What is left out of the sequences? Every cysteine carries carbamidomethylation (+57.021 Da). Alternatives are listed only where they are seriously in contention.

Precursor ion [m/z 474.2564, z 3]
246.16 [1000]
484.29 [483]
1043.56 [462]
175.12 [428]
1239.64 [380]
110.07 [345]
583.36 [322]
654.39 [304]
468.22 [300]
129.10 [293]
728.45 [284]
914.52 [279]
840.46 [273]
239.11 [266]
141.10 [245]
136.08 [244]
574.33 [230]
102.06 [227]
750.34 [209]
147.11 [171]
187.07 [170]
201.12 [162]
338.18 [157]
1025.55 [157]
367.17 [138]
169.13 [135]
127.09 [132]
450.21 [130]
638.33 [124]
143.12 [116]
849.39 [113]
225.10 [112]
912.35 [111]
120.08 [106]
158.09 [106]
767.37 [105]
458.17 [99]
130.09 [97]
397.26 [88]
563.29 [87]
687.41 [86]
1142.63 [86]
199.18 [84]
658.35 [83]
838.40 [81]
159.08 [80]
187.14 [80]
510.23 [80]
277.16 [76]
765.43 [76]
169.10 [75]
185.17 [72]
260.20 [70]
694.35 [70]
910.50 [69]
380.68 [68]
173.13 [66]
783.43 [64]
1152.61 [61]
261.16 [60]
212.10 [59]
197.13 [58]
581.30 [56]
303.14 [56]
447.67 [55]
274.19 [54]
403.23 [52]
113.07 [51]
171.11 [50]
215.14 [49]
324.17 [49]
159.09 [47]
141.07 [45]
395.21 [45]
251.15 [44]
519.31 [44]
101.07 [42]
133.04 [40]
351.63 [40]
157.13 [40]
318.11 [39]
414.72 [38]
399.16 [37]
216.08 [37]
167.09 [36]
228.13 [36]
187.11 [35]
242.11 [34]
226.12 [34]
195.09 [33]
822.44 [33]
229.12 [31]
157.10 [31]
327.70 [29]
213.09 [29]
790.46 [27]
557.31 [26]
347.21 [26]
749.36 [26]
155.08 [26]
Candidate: THQTIGEAVSHLK (confidence 0.99)
Modifications: none
Chemical formula: C61H101N19O20
Theoretical neutral mass: 1419.7470 Da
Share of listed intensity explained: 38%
Backbone bonds with an ion: 11 of 12
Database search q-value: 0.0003
Residues the ladder does not order: T1-H2
Peak labels: 147.11 = y1, 260.20 = y2, 397.26 = y3, 484.29 = y4, 583.36 = y5, 654.39 = y6, 327.70 = y6^2, 783.43 = y7, 840.46 = y8, 239.11 = b2, 367.17 = b3, 468.22 = b4, 581.30 = b5, 638.33 = b6, 767.37 = b7, 838.40 = b8, 129.10 = y1-18, 130.09 = y1-17, 765.43 = y7-18, 822.44 = y8-18, 450.21 = b4-18, 563.29 = b5-18, 749.36 = b7-18, 750.34 = b7-17, 324.17 = internal-VSH, 338.18 = internal-SHL, 395.21 = internal-AVSH, 101.07 = imm Q, 102.06 = imm E, 110.07 = imm H

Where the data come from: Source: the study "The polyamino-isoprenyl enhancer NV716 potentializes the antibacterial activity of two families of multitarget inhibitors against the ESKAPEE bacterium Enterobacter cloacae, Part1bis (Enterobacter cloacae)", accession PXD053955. The biological source of the sample is Enterobacter cloacae. Recorded for this sample: strain: ATCC 23355; material: cell lysate; extract: streptavidin enrichment of click-labelled proteins. Proteolysis was carried out with trypsin. The data come from Q Exactive Plus. Multiply charged fragments may be listed at their singly charged m/z, since the data were charge-deconvoluted.